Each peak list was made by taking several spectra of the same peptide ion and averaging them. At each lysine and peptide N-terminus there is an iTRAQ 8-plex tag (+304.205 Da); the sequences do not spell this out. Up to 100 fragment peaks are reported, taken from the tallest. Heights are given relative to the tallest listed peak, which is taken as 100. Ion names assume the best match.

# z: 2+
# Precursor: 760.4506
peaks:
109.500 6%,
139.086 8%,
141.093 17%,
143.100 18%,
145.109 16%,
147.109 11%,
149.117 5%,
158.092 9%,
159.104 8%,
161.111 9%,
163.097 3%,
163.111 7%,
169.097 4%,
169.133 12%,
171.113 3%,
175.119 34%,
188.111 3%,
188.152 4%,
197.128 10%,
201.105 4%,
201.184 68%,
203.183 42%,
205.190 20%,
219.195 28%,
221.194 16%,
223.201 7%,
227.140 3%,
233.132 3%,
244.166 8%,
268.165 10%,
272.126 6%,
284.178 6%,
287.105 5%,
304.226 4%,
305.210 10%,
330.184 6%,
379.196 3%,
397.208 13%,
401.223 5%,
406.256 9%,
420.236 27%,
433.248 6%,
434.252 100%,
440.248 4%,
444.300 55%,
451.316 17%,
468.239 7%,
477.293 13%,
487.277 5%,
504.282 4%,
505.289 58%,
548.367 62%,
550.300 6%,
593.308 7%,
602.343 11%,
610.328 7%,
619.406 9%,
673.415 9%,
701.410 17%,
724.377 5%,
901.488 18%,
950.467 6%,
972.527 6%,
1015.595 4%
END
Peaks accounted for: APV internal 268.17 | AEA internal 272.13 | intact tag 305.21 | PVAE internal 397.21 | a1 406.26 | b1 434.25 | y1 451.32 | PVAEA internal 468.24 | a2 477.29 | b2-H2O 487.28 | b2 505.29 | y2 548.37 | b3 602.34 | y3 619.41 | a4 673.42 | b4 701.41 | b6 901.49 | b7 972.53 | y7 1015.60
Possible peptides:
1. EAPVAEAPK	high
Modifications: only the fixed ones; Calculated monoisotopic mass: 1518.8867 Da; Explained intensity: 41%; Bond coverage: 7 of 8; Source protein: Probable elongation factor 1-gamma 1 (At1g09640, O04487); Residues: 234-242; Taxon: Arabidopsis thaliana

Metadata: Organism of origin: Arabidopsis thaliana. Fragmentation by HCD.